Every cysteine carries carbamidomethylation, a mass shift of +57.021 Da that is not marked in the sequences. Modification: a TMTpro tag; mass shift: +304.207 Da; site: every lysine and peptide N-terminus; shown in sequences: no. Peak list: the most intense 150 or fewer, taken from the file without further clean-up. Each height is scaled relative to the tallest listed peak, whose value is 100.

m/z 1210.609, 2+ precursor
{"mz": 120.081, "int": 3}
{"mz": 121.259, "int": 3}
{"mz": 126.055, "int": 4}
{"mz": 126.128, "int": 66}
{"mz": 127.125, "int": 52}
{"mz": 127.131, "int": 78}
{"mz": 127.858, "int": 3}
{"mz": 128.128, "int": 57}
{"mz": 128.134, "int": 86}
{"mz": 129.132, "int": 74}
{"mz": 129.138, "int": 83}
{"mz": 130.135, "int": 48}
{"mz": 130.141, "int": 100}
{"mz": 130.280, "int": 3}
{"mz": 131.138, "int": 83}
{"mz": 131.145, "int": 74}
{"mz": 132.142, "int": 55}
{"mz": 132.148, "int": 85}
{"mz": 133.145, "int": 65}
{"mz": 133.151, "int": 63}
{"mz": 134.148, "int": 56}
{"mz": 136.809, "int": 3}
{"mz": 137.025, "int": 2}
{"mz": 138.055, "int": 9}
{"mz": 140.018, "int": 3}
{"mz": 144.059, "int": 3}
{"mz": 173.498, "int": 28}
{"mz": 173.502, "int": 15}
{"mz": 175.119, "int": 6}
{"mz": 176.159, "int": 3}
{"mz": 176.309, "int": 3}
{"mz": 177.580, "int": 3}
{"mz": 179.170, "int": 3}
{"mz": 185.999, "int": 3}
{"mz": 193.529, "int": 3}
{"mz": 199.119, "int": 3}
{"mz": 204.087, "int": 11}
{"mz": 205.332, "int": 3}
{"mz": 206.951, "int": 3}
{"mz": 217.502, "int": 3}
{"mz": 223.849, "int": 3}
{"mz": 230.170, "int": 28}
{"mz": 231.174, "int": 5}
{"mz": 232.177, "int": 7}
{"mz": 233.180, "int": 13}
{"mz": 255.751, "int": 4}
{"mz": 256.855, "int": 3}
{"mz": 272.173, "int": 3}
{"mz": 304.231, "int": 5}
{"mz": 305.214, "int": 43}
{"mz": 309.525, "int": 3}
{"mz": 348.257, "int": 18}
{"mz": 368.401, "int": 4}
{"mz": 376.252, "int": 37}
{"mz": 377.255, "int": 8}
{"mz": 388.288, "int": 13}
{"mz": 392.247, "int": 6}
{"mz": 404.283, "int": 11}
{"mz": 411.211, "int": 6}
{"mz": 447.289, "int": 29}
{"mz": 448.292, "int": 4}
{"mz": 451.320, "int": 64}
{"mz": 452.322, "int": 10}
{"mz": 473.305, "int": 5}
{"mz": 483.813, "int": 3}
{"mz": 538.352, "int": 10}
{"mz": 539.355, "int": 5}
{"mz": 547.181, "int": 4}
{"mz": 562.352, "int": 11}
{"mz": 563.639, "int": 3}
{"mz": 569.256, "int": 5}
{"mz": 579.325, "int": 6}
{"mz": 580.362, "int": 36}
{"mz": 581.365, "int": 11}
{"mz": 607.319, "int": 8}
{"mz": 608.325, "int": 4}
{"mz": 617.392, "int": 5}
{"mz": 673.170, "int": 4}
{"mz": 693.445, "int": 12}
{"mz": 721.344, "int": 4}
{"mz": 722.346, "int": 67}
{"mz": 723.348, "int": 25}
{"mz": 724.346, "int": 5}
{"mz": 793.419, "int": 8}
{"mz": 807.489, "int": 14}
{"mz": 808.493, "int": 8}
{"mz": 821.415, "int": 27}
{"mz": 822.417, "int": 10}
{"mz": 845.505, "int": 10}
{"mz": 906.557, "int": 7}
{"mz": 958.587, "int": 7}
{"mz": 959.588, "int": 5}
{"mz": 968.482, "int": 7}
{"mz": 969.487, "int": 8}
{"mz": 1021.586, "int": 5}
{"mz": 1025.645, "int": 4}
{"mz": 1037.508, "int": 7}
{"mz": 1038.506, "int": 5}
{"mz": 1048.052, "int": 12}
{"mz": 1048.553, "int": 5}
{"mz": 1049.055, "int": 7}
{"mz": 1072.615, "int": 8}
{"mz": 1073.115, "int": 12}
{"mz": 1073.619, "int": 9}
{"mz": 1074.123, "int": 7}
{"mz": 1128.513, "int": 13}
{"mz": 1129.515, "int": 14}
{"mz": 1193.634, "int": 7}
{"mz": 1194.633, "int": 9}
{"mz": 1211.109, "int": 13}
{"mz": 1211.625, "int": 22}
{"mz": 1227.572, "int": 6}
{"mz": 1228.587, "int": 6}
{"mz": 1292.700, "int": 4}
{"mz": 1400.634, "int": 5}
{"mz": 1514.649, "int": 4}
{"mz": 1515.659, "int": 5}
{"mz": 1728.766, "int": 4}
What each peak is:
| m/z | ion |
|---|---|
| 120.081 | immonium F |
| 126.128 | reporter |
| 127.125 | reporter |
| 127.131 | reporter |
| 128.128 | reporter |
| 128.134 | reporter |
| 129.132 | reporter |
| 129.138 | reporter |
| 130.135 | reporter |
| 130.141 | reporter |
| 131.138 | reporter |
| 131.145 | reporter |
| 132.142 | reporter |
| 132.148 | reporter |
| 133.145 | reporter |
| 133.151 | reporter |
| 134.148 | reporter |
| 305.214 | intact tag |
| 348.257 | a1 |
| 376.252 | b1 |
| 377.255 | b1 13C |
| 447.289 | b2 |
| 448.292 | b2 13C |
| 451.320 | y1 |
| 452.322 | y1 13C |
| 562.352 | y2-H2O |
| 579.325 | a3 |
| 580.362 | y2 |
| 581.365 | y2 13C |
| 607.319 | b3 |
| 608.325 | b3 13C |
| 693.445 | y3 |
| 722.346 | b4 |
| 723.348 | b4 13C |
| 724.346 | b4 13C2 |
| 793.419 | a5 |
| 807.489 | y4 |
| 808.493 | y4 13C |
| 821.415 | b5 |
| 822.417 | b5 13C |
| 906.557 | y5 |
| 968.482 | b6 |
| 969.487 | b6 13C |
| 1021.586 | y6 |
| 1128.513 | b7 |
| 1129.515 | b7 13C |
| 1193.634 | y8 |
| 1194.633 | y8 13C |
| 1227.572 | b8 |
| 1292.700 | y9 |
| 1514.649 | b11 |
| 1515.659 | b11 13C |
Top candidate: AACDVFCVGDDVNIEK (confidence 0.99)
Modified residues: only the fixed ones
Chemical formula: C91[13C]14H168N22[15N]4O34S2
Calculated monoisotopic mass: 2419.2009 Da
Share of listed intensity explained: 79%
Cleavages seen: 14 of 15
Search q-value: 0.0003
Observed mass: 2419.203 Da
Order not fixed by the main ion series: G9-D10

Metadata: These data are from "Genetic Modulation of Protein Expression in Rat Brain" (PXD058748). The specimen is from Rattus norvegicus. Experimental condition: material: whole brain. The digestion used trypsin. Run on Orbitrap Fusion, fragmented with HCD.